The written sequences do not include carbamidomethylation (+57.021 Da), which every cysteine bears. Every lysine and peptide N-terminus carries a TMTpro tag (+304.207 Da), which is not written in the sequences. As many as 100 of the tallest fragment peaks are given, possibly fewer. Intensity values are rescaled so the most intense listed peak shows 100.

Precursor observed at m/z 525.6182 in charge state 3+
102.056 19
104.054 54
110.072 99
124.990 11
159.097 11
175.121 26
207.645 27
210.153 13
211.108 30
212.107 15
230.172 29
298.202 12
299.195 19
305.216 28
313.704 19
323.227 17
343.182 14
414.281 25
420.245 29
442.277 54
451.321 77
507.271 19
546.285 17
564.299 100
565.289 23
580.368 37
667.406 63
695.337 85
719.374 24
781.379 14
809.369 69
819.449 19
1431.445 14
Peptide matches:
#1 DSGMNVSEK (prob. 99%)
Mods: only the fixed ones | Molecular formula: C53[13C]14H113N13[15N]4O23S | Calculated monoisotopic mass: 1573.8267 Da | Mass error: +3.8 ppm | Share of listed intensity explained: 54% | Protein match: Prickle-like protein 2 (Prickle2, Q80Y24) | Observed mass: 1573.833 Da
Fragment ions: y1 451.321 | y2 580.368 | y3 667.406 | b1 420.245 | b2 507.271 | b3 564.299 | b4 695.337 | b5 809.369 | b3-H2O 546.285 | imm(E) 102.056 | imm(M) 104.054 | tag ion 305.216

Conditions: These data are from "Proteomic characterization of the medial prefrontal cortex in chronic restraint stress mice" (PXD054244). Biological source: Mus musculus. Experimental condition: material: medial prefrontal cortex. The proteins underwent trypsin digestion. Acquisition instrument: Orbitrap Fusion Lumos.